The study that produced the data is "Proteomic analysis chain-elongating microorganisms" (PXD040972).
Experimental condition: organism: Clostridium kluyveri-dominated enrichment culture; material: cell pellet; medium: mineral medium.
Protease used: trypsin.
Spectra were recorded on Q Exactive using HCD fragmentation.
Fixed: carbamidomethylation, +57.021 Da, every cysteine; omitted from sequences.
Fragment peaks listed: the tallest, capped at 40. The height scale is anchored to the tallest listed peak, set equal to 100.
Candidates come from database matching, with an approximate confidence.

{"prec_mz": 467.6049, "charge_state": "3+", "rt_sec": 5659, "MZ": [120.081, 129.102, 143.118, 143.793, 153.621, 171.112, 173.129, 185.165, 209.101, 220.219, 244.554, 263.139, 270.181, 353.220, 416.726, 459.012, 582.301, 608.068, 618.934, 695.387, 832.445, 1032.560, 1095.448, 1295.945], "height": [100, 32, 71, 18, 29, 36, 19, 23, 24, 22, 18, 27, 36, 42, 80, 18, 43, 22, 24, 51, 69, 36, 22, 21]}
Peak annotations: [(120.081, "imm F"), (129.102, "a(2)"), (143.118, "int GL-CO"), (171.112, "int GL"), (263.139, "y(2)"), (270.181, "b(3)"), (416.726, "y(6)^2+"), (582.301, "y(4)"), (695.387, "y(5)"), (832.445, "y(6)"), (1032.560, "y(8)")]
Candidate: VGLVTVHLYRPF
Posterior probability: 99%
Modifications: none; Theoretical neutral mass: 1399.7976 Da; Precursor error: -3.4 ppm; Explained intensity: 66%; Observed mass: 1399.793 Da; Specificity: one end was not made by the enzyme